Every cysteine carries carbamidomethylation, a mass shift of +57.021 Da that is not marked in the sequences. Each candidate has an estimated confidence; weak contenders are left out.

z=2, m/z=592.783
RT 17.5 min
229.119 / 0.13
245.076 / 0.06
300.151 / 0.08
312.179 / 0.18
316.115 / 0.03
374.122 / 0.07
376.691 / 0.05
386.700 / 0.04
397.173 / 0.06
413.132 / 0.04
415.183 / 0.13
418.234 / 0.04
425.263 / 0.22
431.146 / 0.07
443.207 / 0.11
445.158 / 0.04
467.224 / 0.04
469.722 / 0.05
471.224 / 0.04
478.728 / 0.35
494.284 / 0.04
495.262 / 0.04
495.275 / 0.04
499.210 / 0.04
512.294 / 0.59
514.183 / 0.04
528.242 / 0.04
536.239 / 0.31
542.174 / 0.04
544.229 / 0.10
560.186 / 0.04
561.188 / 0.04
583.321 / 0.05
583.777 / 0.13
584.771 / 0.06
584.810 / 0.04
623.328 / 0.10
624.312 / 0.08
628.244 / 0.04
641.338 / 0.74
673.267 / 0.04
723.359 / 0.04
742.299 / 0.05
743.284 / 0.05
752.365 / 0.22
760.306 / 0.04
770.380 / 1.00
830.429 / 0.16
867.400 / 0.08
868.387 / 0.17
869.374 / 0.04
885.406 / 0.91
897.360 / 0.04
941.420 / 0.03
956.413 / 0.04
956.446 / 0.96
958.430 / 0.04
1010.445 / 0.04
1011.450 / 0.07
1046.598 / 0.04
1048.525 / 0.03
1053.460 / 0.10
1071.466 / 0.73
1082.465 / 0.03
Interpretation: not identified
Measured neutral mass: 1183.551 Da

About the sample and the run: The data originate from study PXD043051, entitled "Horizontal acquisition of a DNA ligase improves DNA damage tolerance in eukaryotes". Species sampled: Adineta vaga. Conditions of this sample: material: whole animal soluble protein extract. Protease: trypsin. Measured on timsTOF Pro.